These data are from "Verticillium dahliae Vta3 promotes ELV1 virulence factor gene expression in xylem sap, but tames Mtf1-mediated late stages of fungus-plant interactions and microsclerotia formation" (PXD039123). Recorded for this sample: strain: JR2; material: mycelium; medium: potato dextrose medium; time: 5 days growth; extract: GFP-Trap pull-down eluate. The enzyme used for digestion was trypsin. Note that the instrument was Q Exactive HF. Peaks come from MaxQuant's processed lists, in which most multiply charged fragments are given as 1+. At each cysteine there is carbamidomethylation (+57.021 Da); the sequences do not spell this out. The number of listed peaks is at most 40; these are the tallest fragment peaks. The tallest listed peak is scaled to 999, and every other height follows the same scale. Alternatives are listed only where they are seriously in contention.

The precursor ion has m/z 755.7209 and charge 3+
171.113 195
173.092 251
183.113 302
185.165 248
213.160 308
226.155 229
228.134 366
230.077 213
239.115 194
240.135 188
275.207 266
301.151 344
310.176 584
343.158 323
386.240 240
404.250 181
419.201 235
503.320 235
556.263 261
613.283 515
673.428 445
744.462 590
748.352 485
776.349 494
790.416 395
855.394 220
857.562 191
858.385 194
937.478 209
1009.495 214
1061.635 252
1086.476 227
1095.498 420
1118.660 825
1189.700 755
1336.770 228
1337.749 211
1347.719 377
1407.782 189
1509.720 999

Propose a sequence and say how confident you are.
#1 INDTNGAGDAFAGGFLAGLVEKK (high)

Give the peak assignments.
internal GL 171.113, internal LV-28 185.165, internal LV 213.160, b2 228.134, internal ND 230.077, y2 275.207, b3 343.158, y3-18 386.240, y3 404.250, y4 503.320, y6 673.428, y7 744.462, y16^2 790.416, y8 857.562, y10 1061.635, y11 1118.660, y12 1189.700, y13 1336.770, y14 1407.782

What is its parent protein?
Adenosine kinase (BJF96_g1623, A0AA45AQI9), residues 291 to 313 (other genes whose proteins hold it: 1).

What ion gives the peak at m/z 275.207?
The ion y2 gives the peak at m/z 275.207; it corresponds to the last 2 residues (KK), charge 1+.

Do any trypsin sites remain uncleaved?
Yes, 1: after K22.

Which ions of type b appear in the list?
b2 and b3.